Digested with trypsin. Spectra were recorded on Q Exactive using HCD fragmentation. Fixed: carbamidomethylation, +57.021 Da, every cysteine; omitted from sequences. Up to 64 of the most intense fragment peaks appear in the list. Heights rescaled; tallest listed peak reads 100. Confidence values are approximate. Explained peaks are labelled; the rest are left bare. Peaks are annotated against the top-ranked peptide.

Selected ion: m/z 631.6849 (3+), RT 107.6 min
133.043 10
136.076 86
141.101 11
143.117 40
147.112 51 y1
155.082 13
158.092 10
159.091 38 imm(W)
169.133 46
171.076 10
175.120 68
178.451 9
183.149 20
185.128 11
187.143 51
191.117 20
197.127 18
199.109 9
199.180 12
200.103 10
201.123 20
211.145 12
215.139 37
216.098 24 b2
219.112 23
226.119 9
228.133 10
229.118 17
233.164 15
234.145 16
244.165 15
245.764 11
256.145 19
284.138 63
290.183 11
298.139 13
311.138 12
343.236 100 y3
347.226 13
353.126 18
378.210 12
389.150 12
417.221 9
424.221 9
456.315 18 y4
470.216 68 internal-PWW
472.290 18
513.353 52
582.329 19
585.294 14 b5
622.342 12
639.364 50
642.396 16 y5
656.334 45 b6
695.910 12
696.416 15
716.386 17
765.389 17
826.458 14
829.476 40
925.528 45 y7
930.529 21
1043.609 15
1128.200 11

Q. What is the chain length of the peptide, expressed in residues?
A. 17 residues long.

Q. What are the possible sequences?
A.
1) TNIQQAVAAAPWWLPVK (near certain)